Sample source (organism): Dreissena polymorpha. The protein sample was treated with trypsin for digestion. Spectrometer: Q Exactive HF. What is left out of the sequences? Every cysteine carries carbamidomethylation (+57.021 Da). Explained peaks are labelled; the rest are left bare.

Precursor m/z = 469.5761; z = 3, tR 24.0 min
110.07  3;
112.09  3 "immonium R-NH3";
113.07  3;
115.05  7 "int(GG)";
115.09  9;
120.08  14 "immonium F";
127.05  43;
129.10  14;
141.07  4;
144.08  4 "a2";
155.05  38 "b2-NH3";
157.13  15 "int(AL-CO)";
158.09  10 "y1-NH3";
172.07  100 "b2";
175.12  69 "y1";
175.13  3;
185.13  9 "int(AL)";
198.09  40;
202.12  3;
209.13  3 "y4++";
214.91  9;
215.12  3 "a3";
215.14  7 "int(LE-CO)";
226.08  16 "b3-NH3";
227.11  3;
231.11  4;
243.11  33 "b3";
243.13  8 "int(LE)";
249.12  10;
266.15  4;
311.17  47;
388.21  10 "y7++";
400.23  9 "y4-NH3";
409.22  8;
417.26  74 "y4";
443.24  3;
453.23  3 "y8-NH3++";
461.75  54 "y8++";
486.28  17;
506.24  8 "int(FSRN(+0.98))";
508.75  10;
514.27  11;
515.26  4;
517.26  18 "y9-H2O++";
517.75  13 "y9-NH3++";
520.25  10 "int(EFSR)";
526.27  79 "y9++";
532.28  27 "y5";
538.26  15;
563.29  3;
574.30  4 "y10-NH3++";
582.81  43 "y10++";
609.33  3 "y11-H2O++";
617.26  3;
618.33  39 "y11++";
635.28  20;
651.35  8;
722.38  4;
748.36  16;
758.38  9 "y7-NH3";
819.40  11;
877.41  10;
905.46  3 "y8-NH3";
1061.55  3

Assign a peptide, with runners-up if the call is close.
GNALEFSRN(+0.98)GGKR, 0.99